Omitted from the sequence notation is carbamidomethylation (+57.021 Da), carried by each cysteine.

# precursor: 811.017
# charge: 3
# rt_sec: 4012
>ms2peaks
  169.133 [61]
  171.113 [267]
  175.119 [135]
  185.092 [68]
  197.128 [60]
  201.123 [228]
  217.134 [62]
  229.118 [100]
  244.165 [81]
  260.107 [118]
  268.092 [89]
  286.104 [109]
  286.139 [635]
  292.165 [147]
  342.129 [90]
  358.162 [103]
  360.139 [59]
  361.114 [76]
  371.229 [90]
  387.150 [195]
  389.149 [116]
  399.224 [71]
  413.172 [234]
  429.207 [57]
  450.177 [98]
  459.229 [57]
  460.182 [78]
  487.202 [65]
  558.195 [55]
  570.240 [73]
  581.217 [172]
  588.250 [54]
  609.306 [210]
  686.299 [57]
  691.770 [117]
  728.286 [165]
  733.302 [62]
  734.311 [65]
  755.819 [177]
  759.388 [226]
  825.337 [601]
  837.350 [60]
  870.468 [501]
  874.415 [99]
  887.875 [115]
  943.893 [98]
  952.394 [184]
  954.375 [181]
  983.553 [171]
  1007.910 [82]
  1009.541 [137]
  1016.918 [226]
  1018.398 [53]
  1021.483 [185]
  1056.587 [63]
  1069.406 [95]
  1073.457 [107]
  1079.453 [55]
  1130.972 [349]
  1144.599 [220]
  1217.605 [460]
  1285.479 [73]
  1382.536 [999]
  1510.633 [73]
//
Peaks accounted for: y1 +R (175.12); y3 +CD (450.18); y4 +M (581.22); y5 +F (728.29); y6 +P (825.34); y6++ (413.17); y7 +E (954.38); y8 +D (1069.41); y10 +SE (1285.48); y11 +P (1382.54); y11++ (691.77); y12 +K (1510.63); y12++ (755.82); y13++ +Y (837.35); y14++ +T (887.88); y15++ +E (952.39); y16++ +E (1016.92); y17++ +L (1073.46); y18++ +D (1130.97); b2 +AV (171.11); b3 +D (286.14); b4 +L (399.22); y16-H2O++ (1007.91); a4 (371.23); internal PS (185.09); internal DL-CO (201.12); internal DL (229.12); internal YK (292.17); internal DEP (342.13); internal DLE (358.16); internal EET (360.14); internal DLEE (487.20)
Peptide: AVDLEETYKPSEDEPFMCDR 99%
Modifications: only the fixed ones
Intensity explained: 61%
Backbone bonds with an ion: 16 of 19
Source protein: RNA polymerase-binding transcription factor DksA (dksA, A0ABX6EEU5)
Position in protein: 2-21
Order not shown by the fragments: A1-V2, S11-E12, C18-D19

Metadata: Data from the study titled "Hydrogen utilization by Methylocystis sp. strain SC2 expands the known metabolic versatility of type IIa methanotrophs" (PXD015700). In terms of species, the sample is from Methylocystis hydrogenophila. Conditions of this sample: strain: SC2; material: cells. The proteins had been digested by trypsin. The measurements were made on Q Exactive.